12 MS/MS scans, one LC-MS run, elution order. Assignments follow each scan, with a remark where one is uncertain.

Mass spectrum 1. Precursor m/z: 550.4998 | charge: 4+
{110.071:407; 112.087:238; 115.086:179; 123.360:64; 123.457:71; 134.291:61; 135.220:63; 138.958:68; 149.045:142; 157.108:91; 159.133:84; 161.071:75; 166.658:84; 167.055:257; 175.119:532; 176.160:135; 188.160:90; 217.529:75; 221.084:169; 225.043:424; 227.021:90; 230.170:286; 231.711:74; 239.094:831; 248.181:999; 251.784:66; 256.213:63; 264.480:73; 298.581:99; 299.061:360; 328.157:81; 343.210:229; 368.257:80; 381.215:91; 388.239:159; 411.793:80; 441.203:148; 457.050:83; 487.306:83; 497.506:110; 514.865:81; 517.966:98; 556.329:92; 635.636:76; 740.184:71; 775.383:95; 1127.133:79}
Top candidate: not identified

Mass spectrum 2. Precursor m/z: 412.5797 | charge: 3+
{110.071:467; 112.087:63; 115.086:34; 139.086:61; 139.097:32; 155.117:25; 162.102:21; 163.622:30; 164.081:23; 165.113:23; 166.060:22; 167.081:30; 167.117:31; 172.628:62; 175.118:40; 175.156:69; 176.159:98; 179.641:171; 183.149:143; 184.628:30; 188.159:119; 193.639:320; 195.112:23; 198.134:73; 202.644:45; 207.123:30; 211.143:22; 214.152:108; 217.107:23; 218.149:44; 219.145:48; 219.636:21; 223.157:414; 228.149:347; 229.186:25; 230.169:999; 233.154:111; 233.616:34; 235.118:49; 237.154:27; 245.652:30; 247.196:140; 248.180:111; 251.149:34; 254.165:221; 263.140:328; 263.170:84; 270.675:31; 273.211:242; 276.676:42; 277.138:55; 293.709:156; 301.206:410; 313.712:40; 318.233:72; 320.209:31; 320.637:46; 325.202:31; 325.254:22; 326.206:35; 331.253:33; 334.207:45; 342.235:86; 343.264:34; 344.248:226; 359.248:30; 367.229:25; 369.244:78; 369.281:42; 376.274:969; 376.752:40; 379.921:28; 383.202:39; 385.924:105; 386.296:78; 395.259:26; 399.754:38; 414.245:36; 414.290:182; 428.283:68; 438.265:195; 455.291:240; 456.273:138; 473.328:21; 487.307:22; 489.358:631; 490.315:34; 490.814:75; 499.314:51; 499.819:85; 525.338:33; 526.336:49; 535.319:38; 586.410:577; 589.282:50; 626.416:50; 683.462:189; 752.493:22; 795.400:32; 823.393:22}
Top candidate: [TMT6plex]-MAAM[Oxidation]PLK[TMT6plex], very low, 30%; [TMT6plex]-M[Oxidation]AAMPLK[TMT6plex], very low, 20%
Localization is not certain.
Fragment annotation under the best match: 230.169 [intact tag], 293.709 [y3(2+)], 359.248 [y1-NH3], 367.229 [y4(2+)], 376.274 [y1], 438.265 [y6(2+)], 489.358 [y2], 586.410 [y3]

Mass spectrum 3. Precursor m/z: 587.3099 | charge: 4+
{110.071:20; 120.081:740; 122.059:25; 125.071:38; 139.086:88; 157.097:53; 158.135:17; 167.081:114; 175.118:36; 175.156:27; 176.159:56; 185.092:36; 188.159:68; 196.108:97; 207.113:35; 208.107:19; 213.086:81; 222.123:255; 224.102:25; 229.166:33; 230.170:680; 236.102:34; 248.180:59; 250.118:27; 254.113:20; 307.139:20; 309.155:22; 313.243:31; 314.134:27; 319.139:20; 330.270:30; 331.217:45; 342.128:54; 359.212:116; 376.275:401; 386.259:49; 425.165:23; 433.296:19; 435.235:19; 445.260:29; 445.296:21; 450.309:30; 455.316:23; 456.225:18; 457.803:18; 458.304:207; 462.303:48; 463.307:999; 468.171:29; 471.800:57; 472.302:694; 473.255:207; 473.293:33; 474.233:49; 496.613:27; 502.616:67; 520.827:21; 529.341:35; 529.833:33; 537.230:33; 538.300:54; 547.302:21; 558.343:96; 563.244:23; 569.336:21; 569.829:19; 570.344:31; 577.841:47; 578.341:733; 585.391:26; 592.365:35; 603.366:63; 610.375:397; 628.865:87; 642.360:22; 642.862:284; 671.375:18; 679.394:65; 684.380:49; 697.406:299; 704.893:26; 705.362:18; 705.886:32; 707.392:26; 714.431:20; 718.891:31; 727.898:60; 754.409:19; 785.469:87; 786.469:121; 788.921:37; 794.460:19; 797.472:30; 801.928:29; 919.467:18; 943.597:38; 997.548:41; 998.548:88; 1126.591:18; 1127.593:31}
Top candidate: [TMT6plex]-ENIK[TMT6plex]PNET[Phospho]SPSFSK[TMT6plex] selected as M+1, moderate, 80%
Fragment annotation: 120.081 [Imm-F], 157.097 [int SP-CO], 167.081 [int SP-H2O], 185.092 [int SP], 230.170 [intact tag], 331.217 [a1], 359.212 [b1], 376.275 [y1], 445.260 [a2], 445.296 [y2-H2O], 455.316 [int K[TMT6plex]P], 456.225 [b2-NH3], 463.307 [y2], 472.302 [b4(2+)], 473.255 [b2], 520.827 [b5(2+)], 558.343 [a3], 569.336 [b6-NH3(2+)], 585.391 [int NIK[TMT6plex]], 592.365 [y3-H2O], 610.375 [y3], 679.394 [y4-H2O], 697.406 [y4], 794.460 [y5], 943.597 [b4]

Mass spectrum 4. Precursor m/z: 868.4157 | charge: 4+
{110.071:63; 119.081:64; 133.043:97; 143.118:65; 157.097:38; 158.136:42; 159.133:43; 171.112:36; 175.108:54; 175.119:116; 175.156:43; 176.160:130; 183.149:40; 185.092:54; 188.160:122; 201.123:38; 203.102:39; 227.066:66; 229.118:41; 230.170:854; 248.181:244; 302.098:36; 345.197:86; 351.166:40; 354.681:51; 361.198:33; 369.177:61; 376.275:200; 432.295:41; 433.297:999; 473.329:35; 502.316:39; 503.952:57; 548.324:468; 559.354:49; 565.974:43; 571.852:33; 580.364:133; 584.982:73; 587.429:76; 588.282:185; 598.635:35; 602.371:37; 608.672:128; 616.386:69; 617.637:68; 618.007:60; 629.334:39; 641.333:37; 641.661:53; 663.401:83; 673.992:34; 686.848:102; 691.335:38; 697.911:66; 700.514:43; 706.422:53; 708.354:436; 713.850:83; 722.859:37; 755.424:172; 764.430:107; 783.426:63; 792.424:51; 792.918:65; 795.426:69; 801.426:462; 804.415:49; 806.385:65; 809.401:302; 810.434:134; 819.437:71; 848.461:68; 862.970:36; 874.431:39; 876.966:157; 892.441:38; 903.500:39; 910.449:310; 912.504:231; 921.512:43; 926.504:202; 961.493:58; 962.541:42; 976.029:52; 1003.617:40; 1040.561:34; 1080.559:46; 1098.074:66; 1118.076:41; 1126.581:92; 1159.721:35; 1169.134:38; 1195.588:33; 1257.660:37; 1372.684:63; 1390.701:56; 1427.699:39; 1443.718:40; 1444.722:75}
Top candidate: none found

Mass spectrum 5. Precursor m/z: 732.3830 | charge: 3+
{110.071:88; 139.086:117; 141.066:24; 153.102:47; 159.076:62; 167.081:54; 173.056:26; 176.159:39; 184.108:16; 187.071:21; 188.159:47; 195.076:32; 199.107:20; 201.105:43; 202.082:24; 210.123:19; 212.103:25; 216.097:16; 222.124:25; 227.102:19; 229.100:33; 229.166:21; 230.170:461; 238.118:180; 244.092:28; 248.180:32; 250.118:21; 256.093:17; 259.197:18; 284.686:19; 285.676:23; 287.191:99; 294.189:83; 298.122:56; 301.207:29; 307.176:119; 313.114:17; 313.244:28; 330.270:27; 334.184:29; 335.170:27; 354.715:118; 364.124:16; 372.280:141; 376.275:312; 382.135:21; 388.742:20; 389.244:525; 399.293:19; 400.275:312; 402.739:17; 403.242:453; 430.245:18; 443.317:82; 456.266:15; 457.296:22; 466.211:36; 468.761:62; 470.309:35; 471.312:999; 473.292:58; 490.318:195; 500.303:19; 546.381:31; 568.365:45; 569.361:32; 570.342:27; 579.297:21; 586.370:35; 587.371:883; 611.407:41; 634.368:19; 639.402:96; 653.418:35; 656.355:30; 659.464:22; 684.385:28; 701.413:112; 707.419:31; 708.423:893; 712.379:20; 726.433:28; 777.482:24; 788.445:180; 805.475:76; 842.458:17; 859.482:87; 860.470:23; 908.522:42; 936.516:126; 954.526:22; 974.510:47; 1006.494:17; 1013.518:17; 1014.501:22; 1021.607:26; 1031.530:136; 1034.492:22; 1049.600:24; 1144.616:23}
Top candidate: not identified

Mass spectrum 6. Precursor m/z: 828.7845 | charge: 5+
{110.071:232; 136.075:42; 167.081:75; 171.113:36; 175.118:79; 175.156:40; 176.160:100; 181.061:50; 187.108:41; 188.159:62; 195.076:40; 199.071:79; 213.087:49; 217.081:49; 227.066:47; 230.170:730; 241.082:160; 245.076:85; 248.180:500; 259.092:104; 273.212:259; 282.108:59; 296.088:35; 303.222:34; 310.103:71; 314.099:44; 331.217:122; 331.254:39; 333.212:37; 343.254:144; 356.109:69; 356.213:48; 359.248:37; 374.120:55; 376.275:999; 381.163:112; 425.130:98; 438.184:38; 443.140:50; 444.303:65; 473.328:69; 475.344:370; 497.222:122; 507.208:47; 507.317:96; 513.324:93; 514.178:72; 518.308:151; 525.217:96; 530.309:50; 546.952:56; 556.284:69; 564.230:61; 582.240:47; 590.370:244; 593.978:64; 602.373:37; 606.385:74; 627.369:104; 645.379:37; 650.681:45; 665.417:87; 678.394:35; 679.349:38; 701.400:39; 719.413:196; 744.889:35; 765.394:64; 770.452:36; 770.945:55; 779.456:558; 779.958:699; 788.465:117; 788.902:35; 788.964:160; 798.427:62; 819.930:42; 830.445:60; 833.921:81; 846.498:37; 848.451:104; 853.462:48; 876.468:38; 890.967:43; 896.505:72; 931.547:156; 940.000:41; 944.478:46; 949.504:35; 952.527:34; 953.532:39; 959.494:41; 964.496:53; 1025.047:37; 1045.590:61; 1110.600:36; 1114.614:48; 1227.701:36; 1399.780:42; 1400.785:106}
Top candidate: no confident match

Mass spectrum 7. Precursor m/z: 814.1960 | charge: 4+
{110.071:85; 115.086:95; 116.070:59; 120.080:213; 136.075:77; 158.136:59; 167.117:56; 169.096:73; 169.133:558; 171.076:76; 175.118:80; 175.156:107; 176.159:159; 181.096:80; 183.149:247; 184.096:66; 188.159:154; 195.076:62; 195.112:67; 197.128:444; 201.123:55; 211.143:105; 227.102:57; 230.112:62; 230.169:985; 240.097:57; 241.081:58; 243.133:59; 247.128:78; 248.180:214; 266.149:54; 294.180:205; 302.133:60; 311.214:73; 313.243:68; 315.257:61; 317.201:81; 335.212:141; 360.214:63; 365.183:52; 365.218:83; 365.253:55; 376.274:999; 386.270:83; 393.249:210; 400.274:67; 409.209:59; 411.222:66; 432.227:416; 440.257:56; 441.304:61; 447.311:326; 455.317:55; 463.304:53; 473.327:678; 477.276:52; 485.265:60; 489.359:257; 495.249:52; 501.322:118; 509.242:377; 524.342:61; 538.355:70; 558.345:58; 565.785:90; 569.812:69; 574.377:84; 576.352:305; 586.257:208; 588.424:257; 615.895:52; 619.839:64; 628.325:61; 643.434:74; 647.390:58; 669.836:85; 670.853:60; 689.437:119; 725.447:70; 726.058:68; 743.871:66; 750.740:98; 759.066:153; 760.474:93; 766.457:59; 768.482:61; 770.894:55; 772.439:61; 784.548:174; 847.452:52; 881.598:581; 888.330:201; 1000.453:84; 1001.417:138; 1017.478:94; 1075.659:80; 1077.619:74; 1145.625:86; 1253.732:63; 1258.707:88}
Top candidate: no peptide assigned

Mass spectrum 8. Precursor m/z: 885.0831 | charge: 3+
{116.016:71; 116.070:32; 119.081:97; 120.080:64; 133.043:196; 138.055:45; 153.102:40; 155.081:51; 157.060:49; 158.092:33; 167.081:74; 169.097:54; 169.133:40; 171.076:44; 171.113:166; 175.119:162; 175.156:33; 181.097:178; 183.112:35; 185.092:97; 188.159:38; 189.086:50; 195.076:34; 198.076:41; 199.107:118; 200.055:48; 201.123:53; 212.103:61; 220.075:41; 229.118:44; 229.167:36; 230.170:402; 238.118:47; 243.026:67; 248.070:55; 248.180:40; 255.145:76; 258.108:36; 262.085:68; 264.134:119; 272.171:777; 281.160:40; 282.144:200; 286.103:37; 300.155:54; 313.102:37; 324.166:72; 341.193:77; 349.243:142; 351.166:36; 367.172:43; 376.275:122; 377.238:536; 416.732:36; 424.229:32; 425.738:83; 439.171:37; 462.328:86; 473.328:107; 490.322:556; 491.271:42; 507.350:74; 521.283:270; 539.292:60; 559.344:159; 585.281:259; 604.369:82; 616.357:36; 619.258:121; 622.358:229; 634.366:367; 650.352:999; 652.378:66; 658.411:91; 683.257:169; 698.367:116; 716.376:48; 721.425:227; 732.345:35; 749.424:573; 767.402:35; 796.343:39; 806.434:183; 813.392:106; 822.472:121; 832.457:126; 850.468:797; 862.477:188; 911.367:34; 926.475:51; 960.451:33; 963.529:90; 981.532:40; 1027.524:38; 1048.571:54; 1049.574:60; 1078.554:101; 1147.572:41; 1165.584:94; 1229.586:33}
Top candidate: none found

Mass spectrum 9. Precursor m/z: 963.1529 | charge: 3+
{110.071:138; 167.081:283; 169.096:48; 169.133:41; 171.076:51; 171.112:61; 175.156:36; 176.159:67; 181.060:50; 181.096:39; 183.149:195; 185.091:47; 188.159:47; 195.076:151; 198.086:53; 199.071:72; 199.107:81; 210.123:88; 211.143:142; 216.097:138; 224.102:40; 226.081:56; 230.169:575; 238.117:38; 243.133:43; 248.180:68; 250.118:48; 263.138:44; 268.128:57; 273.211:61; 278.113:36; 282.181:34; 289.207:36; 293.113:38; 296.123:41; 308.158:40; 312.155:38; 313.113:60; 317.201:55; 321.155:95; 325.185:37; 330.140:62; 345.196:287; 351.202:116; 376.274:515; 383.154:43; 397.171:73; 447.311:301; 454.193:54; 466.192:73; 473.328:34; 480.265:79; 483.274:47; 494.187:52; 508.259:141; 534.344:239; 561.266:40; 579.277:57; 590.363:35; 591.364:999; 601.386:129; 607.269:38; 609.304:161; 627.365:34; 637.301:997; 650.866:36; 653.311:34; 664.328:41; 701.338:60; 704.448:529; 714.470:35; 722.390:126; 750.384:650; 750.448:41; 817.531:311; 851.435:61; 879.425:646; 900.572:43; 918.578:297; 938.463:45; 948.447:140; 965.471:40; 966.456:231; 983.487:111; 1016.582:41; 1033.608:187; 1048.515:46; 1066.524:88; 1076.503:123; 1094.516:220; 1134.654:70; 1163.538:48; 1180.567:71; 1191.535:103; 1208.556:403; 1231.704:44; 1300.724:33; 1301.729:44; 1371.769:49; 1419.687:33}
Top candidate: unassigned

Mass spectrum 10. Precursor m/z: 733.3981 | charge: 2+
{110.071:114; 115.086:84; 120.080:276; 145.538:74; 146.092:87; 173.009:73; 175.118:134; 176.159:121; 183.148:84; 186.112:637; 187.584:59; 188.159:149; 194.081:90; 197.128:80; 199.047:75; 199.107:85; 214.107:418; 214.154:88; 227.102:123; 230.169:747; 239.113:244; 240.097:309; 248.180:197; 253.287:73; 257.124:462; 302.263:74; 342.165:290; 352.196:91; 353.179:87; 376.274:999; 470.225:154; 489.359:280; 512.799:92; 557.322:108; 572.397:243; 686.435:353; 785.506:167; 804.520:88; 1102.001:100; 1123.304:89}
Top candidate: [Acetyl]-LEGNYQVMLK[TMT6plex], very low, 30%
Fragment annotation: 230.169 [intact tag], 342.165 [b3], 376.274 [y1], 489.359 [y2]

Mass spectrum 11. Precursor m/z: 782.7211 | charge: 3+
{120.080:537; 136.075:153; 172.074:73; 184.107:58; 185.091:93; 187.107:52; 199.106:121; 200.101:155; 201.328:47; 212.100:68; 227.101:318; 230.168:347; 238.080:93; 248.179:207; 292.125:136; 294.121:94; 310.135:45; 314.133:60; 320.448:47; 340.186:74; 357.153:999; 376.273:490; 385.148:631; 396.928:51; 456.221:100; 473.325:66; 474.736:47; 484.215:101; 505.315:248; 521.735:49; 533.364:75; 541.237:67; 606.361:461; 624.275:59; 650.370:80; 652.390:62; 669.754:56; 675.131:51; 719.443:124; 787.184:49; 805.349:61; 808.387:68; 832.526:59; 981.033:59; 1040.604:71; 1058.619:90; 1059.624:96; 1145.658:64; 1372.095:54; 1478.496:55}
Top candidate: unassigned

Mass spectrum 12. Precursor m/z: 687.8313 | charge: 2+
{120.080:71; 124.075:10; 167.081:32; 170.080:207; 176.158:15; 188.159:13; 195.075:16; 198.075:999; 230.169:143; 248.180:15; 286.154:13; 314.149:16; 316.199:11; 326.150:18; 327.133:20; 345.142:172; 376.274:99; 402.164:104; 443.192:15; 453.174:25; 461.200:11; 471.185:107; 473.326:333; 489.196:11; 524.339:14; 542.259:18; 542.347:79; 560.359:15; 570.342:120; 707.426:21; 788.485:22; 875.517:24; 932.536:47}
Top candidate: no peptide assigned

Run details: The sample derives from Homo sapiens. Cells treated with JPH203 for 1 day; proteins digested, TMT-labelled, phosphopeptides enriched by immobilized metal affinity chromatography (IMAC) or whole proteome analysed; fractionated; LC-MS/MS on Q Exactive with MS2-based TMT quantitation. Conditions of this sample: strain: KKU-100; material: biliary tract cancer cells; extract: IMAC phosphopeptide enrichment. For digestion, trypsin was used. Instrument for these spectra: Q Exactive.